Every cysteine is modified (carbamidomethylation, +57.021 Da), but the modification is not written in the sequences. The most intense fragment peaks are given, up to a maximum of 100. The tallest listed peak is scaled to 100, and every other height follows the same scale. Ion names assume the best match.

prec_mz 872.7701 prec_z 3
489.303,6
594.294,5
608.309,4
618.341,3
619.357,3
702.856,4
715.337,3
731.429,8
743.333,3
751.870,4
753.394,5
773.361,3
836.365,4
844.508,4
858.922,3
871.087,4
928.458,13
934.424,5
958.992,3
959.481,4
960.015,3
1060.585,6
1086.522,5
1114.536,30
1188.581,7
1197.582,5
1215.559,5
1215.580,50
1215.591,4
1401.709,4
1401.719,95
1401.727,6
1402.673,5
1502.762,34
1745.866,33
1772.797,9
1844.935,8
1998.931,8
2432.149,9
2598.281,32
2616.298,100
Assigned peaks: 489.303 y5, 618.341 y6, 731.429 y7, 751.870 y14(2+), 836.365 b15(2+), 844.508 y8, 928.458 b9, 934.424 b17-H2O(2+), 1060.585 y10, 1114.536 b10, 1197.582 b11-H2O, 1215.580 b11, 1401.709 y13, 1502.762 y14, 1745.866 y16, 1772.797 b16, 1844.935 y17, 1998.931 b18
Candidate sequences:
1) KWN[Deamidated]GDVAVGWTPDEDTLIELTAGK 0.80

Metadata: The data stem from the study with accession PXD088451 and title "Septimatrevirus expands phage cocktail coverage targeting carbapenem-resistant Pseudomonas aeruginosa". Proteins extracted in SDT buffer at 95°C, FASP digestion with trypsin, peptides extracted with formic acid/acetonitrile into PEG-preloaded vials; nanoLC (RSLC, 2-column, 108 min) DDA on timsTOF HT. enzyme=trypsin. Which instrument? timsTOF HT.